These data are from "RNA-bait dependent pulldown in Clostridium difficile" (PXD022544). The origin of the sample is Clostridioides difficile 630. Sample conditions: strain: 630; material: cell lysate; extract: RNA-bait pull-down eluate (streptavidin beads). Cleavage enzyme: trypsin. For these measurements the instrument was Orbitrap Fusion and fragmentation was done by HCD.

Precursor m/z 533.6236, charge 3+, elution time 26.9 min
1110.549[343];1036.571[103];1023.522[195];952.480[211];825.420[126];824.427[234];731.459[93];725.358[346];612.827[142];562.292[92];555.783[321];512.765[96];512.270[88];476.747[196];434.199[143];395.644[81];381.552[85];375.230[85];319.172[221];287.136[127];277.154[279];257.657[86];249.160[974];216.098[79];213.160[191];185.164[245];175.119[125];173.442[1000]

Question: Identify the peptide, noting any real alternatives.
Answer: YIVLSAGAVYKDSGR
Estimated probability: 99%
Other contenders: none close

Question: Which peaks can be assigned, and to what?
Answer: y1 175.119 | internal-IV-CO 185.164 | internal-IV 213.160 | internal-SAG 216.098 | a2 249.160 | b2 277.154 | internal-SAGA 287.136 | y3 319.172 | y4 434.199 | y9^2 476.747 | y10^2 512.270 | y11^2 555.783 | y5 562.292 | y6 725.358 | y7 824.427 | y9 952.480 | y10 1023.522 | y11 1110.549

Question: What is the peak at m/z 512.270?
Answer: The ion y10^2 accounts for m/z 512.270: the last 10 residues (AGAVYKDSGR), charge 2+.

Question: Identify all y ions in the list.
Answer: y1, y3, y4, y5, y6, y7, y9, y10 and y11.